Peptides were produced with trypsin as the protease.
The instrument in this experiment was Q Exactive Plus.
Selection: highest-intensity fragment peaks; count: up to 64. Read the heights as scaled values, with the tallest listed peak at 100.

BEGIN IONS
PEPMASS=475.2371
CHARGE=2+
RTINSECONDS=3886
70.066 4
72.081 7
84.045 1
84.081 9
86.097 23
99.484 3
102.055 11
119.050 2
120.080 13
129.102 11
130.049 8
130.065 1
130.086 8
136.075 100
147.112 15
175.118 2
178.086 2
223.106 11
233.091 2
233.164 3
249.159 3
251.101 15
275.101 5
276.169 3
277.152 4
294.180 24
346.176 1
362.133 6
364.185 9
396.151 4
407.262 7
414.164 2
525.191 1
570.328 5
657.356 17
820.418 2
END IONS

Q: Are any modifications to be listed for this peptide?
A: Yes, record acetylation on the N-terminus.

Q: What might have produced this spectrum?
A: [Acetyl]-SYSYLFK (high)

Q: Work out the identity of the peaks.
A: 84.081 = K-NH3 immonium | 86.097 = L/I immonium | 102.055 = a1 | 120.080 = F immonium | 129.102 = y1-H2O | 130.049 = b1 | 130.086 = y1-NH3 | 136.075 = Y immonium | 147.112 = y1 | 223.106 = internal YS-CO | 233.091 = internal YS-H2O | 251.101 = internal YS | 275.101 = b2-H2O | 276.169 = y2-H2O | 277.152 = y2-NH3 | 294.180 = y2 | 346.176 = internal SYL-H2O | 362.133 = b3-H2O | 364.185 = internal SYL | 396.151 = internal YSY-H2O | 407.262 = y3 | 414.164 = internal YSY | 525.191 = b4-H2O | 570.328 = y4 | 657.356 = y5 | 820.418 = y6

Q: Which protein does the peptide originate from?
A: Uncharacterized protein (PTTT1_LOCUS14702, A0A8J9SSV5), residues 2 to 8.

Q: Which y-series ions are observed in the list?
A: y1, y2, y3, y4, y5 and y6.

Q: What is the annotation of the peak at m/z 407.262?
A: The peak at m/z 407.262 belongs to y3, i.e. the last 3 residues (LFK), charge 1+.